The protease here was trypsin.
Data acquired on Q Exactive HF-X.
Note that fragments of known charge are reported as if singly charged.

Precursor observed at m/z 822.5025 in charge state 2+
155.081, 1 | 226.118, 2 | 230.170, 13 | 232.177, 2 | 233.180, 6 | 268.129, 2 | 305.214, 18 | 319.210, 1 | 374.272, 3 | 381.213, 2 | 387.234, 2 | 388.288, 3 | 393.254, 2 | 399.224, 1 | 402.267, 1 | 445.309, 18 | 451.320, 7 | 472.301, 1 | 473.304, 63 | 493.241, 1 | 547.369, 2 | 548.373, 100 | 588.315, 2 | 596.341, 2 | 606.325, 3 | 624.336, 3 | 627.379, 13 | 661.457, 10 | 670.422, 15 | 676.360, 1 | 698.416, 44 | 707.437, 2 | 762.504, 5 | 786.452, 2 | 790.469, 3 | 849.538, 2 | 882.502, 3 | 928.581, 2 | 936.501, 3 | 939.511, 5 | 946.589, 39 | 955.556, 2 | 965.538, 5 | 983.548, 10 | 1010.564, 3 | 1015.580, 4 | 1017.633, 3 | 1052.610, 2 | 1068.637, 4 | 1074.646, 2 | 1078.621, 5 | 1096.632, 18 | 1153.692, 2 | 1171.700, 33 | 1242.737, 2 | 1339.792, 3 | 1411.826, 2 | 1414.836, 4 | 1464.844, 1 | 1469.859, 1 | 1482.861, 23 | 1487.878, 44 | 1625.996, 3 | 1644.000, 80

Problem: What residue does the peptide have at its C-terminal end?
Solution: It is lysine (K).

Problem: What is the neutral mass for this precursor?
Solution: Take the m/z, subtract 1.00728, multiply what remains by 2, and you get 1642.990 Da.

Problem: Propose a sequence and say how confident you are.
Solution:
- [TMTpro]-PAPGAPSTLPK[TMTpro]: 99%

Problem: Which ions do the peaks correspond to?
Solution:
548.373,y2
1644.000,precursor
473.304,b2
698.416,b5
946.589,y6
1171.700,y9
445.309,a2
305.214,intact tag
1096.632,b9
670.422,a5
627.379,b4
983.548,b8
661.457,y3
451.320,y1
1078.621,b9-H2O
762.504,y4
965.538,b8-H2O
1068.637,a9
882.502,b7
1017.633,y7
374.272,a1
1242.737,y10
1074.646,y8
849.538,y5
226.118,int. APG
928.581,y6-H2O
955.556,a8
1153.692,y9-H2O
399.224,int. PSTL
402.267,b1
155.081,int. PG

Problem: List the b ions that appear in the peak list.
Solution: b1, b2, b4, b5, b7, b8 and b9.